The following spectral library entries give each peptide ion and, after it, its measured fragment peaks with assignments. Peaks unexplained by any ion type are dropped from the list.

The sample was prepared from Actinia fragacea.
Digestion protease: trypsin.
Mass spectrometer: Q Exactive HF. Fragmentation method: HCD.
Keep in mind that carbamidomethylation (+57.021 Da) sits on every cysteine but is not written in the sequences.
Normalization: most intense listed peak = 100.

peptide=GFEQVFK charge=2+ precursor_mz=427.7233
101.071	3 "imm(Q)"
102.055	5 "imm(E)"
120.081	93 "imm(F)"
129.102	16 "y1-H2O+"
130.086	11 "y1-NH3+"
147.112	20 "y1+"
177.102	100 "a2+"
200.138	2 "QV-CO internal"
205.096	14 "b2+"
228.133	3 "QV internal"
240.097	10 "EQ-H2O internal"
249.122	4 "FE-CO internal"
258.107	16 "EQ internal"
276.170	4 "y2-H2O+"
277.117	2 "FE internal"
294.180	31 "y2+"
339.165	11 "EQV-H2O internal"
357.175	8 "EQV internal"
393.248	11 "y3+"
503.295	5 "y4-H2O+"
504.278	7 "y4-NH3+"
521.306	8 "y4+"
632.337	11 "y5-H2O+"
650.347	36 "y5+"
ID confidence: 99%

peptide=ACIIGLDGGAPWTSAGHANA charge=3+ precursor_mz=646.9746
110.071	15 "imm(H)"
159.091	28 "imm(W)"
186.086	23 "y2-H2O+"
187.070	15 "y2-NH3+"
230.076	18 "DGG internal"
232.074	100 "b2+"
256.143	43 "PW-CO internal"
258.108	15 "y3-NH3+"
284.138	51 "PW internal"
301.113	16 "DGGA internal"
345.157	68 "b3+"
412.191	16 "y4+"
469.212	22 "y5+"
497.226	27 "y10-H2O++"
506.233	52 "y10++"
515.261	18 "b5+"
540.247	20 "y6+"
627.281	43 "y7+"
711.307	15 "y8-NH3+"
728.327	63 "y8+"
914.404	29 "y9+"
993.446	16 "y10-H2O+"
1011.458	66 "y10+"
ID confidence: 99%

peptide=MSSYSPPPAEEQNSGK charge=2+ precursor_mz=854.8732
104.053	7 "imm(M)"
129.102	6 "y1-H2O+"
136.075	10 "imm(Y)"
185.091	4 "SP internal"
191.084	5 "a2+"
219.078	8 "b2+"
251.102	5 "SY internal"
288.100	15 "b3-H2O+"
306.111	5 "b3+"
320.122	9 "SSY-H2O internal"
338.133	7 "SSY internal"
405.206	5 "y4+"
528.749	22 "y10++"
538.192	5 "b5-H2O+"
556.205	5 "b5+"
577.276	57 "y11++"
662.302	5 "y6+"
959.436	17 "y9+"
1039.466	4 "y10-NH3+"
1056.490	46 "y10+"
1135.530	5 "y11-H2O+"
1153.542	100 "y11+"
1240.578	17 "y12+"
ID confidence: 99%

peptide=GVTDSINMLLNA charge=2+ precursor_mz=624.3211
104.053	23 "imm(M)"
129.103	100 "a2+"
157.097	51 "b2+"
186.088	13 "y2-H2O+"
187.072	67 "y2-NH3+"
199.181	9 "LL-CO internal"
201.124	10 "VT internal"
204.098	85 "y2+"
217.082	16 "TD internal"
227.176	9 "LL internal"
228.135	31 "IN internal"
245.132	9 "ML internal"
246.091	22 "NM internal"
258.145	14 "b3+"
300.155	16 "y3-NH3+"
304.114	10 "TDS internal"
317.182	15 "y3+"
359.175	44 "INM internal"
460.202	8 "b5+"
472.260	10 "INML internal"
669.320	8 "b7-H2O+"
687.332	11 "b7+"
800.358	12 "b8-H2O+"
818.370	17 "b8+"
913.440	9 "b9-H2O+"
ID confidence: 99%

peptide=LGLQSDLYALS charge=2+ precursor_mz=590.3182
101.071	10 "imm(Q)"
106.050	23 "y1+"
136.076	100 "imm(Y)"
143.118	9 "a2+"
171.113	10 "b2+"
201.123	38 "y2-H2O+"
219.134	39 "y2+"
299.172	14 "GLQ internal"
596.304	12 "b6-H2O+"
614.312	26 "b6+"
709.390	12 "b7-H2O+"
727.396	30 "b7+"
890.461	17 "b8+"
943.475	10 "b9-H2O+"
961.499	11 "b9+"
ID confidence: 98%